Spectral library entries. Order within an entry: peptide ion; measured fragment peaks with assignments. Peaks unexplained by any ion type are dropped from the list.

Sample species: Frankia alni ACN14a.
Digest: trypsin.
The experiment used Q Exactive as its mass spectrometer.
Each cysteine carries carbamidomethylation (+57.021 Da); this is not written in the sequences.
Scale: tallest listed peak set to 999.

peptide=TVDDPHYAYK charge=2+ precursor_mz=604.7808
173.129 [999] <a2>; 778.389 [330] <y6>; 136.076 [297] <immonium Y>; 147.113 [237] <y1>;
129.102 [220] <y1-18>; 201.123 [213] <b2>; 1008.441 [149] <y8>; 130.087 [135] <y1-17>;
544.278 [97] <y4>; 84.081 [86] <immonium K-17>; 235.120 [83] <int(PH)>; 389.698 [71] <y6^2>;
381.214 [70] <y3>; 469.220 [53] <int(PHYA)>; 632.285 [45] <int(PHYAY)>; 465.172 [38] <int(DDPH)>;
681.340 [38] <y5>; 310.176 [37] <y2>; 893.413 [35] <y7>; 398.182 [34] <int(PHY)>;
110.072 [33] <immonium H>; 316.150 [31] <b3>; 504.729 [24] <y8^2>; 554.257 [21] <y9^2>
Estimated probability: 0.99

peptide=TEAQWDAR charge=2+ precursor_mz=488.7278
203.103 [999] <a2>; 231.098 [806] <b2>; 246.156 [792] <y2>; 746.358 [763] <y6>;
547.261 [378] <y4>; 175.119 [376] <y1>; 675.322 [245] <y5>; 361.183 [185] <y3>;
101.071 [149] <immonium Q>; 74.061 [146] <a1>; 302.136 [123] <b3>; 658.296 [106] <y5-17>;
102.055 [88] <immonium E>; 84.045 [73] <immonium E-18>; 159.092 [61] <immonium W>; 284.124 [58] <b3-18>;
875.400 [58] <y7>; 657.310 [58] <y5-18>; 213.087 [51] <b2-18>; 112.087 [50] <immonium R-17>
Estimated probability: 0.99

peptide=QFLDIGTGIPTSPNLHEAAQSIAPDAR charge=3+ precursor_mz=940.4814
937.973 [999] <y18^2>; 246.156 [461] <y2>; 487.220 [234] <b4-17>; 1102.062 [226] <y22^2>;
1265.624 [214] <y12>; 999.523 [201] <y10>; 1874.951 [197] <y18>; 1128.565 [197] <y11>;
929.472 [196] <y18-18^2 13C>; 529.274 [193] <y5>; 928.488 [188] <y9>; 458.235 [184] <y4>;
248.139 [184] <a2>; 486.234 [180] <b4-18>; 795.406 [179] <y15^2>; 276.134 [164] <b2>;
504.246 [160] <b4>; 1589.801 [155] <y15>; 729.388 [140] <y7>; 1023.025 [116] <y20^2>;
838.922 [115] <y16^2>; 389.219 [114] <b3>; 372.191 [112] <b3-17>; 928.970 [97] <y18-18^2>;
927.494 [95] <b9-18>; 857.451 [89] <y8>; 441.211 [86] <y4-17>; 229.117 [84] <int(LD)>;
600.307 [73] <b5-17>; 934.487 [63] <prec-18^3>; 994.514 [61] <y19^2>; 610.320 [53] <int(PTSPNL)>;
1093.063 [52] <y22-18^2>; 814.409 [52] <b8-18>; 1216.121 [52] <y24^2>; 329.182 [52] <int(QSI)>;
258.124 [52] <b2-18>; 376.188 [50] <int(FLD)>; 1676.837 [46] <y16>; 832.418 [45] <b8>;
201.123 [42] <int(SI)>; 371.208 [40] <b3-18>; 657.328 [40] <b6-17>; 599.320 [38] <b5-18>
Estimated probability: 0.99

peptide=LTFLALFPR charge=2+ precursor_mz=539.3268
86.097 [999] <immonium L/I>; 120.081 [741] <immonium F>; 603.362 [695] <y5>; 863.515 [404] <y7>;
716.447 [384] <y6>; 187.144 [304] <a2>; 532.326 [268] <y4>; 344.197 [244] <b3-18>;
233.165 [221] <int(FL-28)>; 215.140 [196] <b2>; 419.240 [173] <y3>; 197.129 [169] <b2-18>;
175.119 [165] <y1>; 255.146 [159] <y2-17>; 272.172 [147] <y2>; 261.160 [110] <int(FL)>;
221.129 [100] <int(TF-28)>; 964.568 [95] <y8>; 249.123 [88] <int(TF)>; 332.198 [61] <int(FLA)>;
362.210 [59] <b3>; 185.129 [58] <int(LA)>; 158.093 [40] <y1-17>; 402.214 [38] <y3-17>;
157.134 [36] <int(LA-28)>; 298.214 [27] <int(LAL)>; 433.244 [27] <int(TFLA)>
Estimated probability: 0.99